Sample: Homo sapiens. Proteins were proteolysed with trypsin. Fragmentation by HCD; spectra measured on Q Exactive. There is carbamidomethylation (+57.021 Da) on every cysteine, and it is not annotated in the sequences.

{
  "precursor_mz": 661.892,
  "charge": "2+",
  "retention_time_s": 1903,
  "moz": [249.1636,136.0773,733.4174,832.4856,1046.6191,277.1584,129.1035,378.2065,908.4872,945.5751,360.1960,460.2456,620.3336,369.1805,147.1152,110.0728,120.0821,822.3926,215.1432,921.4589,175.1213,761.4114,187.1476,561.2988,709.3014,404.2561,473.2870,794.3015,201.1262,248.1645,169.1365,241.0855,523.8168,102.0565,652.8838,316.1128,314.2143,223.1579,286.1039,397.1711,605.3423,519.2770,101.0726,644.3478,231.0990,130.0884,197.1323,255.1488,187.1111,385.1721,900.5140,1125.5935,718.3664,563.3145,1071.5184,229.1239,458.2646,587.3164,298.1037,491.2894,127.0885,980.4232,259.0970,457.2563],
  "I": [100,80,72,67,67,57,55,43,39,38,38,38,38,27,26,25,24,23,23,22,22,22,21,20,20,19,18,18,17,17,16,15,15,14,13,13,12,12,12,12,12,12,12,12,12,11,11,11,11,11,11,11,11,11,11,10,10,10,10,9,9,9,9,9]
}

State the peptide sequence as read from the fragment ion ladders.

Precursor at m/z 661.892 and 2+, hence neutral mass 1321.769 Da.

Series: y; read from: C-terminus; start: water plus a proton (19.018):
y1 147.1152: +128.0974 = K
y3 404.2561: +257.1409 = a mass that would fit E + K, or R + T
y4 519.2770: +115.0209 = D
y5 620.3336: +101.0566 = T
y6 733.4174: +113.0838 = L/I
y7 832.4856: +99.0682 = V
y8 945.5751: +113.0895 = L/I
y9 1046.6191: +101.0440 = T
From the final y ion to the whole peptide (MH+): 276.16 = a mass that would fit L/I + Y

With a proton (1.007) as the starting point, the b ladder from the N-terminus reads:
b2 277.1584: +276.1511 = a mass that would fit L/I + Y
b3 378.2065: +101.0481 = T
b4 491.2894: +113.0829 = L/I

Partial sequence: [gap 276.1511]TLVLTD[gap 257.1409]K. Any L could be I.

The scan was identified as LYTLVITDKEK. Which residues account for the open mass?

Gap 276.1511 -> LY (276.147)
Gap 257.1409 -> KE (257.138)
Its calculated mass is 1321.749 Da, and the precursor gives 1321.769.

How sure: 99%
Explained peaks: 102.06 = E immonium, 129.10 = y1-H2O, 130.09 = y1-NH3, 136.08 = Y immonium, 147.12 = y1, 187.15 = int(TL-CO), 197.13 = int(TL-H2O), 215.14 = int(TL), 249.16 = a2, 277.16 = b2, 360.20 = b3-H2O, 378.21 = b3, 404.26 = y3, 458.26 = int(ITDK), 473.29 = y8^2, 491.29 = b4, 519.28 = y4, 523.82 = y9^2, 605.34 = y10^2, 620.33 = y5, 652.88 = precursor-H2O^2, 733.42 = y6, 832.49 = y7, 945.58 = y8, 1046.62 = y9